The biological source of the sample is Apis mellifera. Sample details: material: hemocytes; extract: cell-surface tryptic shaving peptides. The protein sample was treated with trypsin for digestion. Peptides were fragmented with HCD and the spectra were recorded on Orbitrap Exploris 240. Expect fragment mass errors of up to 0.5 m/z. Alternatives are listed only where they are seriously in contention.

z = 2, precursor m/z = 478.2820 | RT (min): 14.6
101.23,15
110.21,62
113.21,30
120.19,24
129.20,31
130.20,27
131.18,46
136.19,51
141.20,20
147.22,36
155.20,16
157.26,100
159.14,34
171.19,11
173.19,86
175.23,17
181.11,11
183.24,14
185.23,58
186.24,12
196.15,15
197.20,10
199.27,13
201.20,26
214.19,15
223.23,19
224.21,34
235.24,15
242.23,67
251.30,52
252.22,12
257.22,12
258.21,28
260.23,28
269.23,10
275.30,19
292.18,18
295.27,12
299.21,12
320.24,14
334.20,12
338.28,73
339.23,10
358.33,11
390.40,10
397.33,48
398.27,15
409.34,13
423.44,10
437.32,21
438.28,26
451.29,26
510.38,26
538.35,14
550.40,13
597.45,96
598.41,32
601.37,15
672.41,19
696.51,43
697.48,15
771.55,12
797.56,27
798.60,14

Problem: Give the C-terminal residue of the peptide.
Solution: Lysine, written K.

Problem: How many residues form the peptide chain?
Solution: 9 amino acid residues.

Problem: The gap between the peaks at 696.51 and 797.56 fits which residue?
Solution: Gap 101.05: threonine (T), residue mass 101.05.

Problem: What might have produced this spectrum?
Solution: GTTVSLHLK (very strong, 99%)

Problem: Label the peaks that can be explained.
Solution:
597.45	y5
242.23	y2-H2O or b3-H2O
110.21	imm H
397.33	y3
131.18	a2
696.51	y6
147.22	y1
159.14	b2
598.41	y5 isotope
129.20	y1-H2O
260.23	b3 or y2
797.56	y7
510.38	y4
141.20	b2-H2O
697.48	y6 isotope
398.27	y3 isotope
798.60	y7 isotope
299.21	y5++

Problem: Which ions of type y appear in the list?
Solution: y1, y3, y4, y5, y6 and y7.

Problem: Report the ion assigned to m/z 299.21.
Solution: The m/z 299.21 peak is y5++, meaning the last 5 residues (SLHLK), charge 2+.